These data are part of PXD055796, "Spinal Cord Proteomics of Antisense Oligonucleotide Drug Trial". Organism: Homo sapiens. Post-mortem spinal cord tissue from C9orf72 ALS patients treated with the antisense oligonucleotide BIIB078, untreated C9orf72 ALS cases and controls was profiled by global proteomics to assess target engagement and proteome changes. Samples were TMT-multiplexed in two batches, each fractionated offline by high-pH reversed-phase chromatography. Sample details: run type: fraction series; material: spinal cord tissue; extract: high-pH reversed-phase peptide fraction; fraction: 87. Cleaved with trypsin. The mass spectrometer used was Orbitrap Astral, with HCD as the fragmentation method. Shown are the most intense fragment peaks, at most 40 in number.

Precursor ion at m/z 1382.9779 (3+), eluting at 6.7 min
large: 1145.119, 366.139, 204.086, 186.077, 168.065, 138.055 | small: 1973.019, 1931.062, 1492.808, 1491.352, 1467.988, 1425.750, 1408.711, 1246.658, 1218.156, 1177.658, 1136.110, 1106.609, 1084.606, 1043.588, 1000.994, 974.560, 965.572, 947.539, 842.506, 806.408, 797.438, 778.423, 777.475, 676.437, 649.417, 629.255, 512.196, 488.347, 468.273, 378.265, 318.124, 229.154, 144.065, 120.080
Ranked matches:
- (+304.21)-YTLDPNITSAGPTK(+304.21) carrying about 2061 Da of N-glycan of unsettled composition [0.90]
Annotated peaks:
ox HexNAc fragment: 138.055
ox HexNAc fragment: 144.065
ox HexNAc-2H2O: 168.065
ox HexNAc-H2O: 186.077
ox HexNAc: 204.086
ox HexHexNAc: 366.139
b1: 468.273
ox HexHexNAcFuc: 512.196
y3: 649.417
y5: 777.475
b4: 797.438
y7-H2O: 947.539
y7: 965.572
Y0++: 1043.588
Y1++: 1145.119
Y1+Fuc++: 1218.156
Y2++: 1246.658
Y4++: 1408.711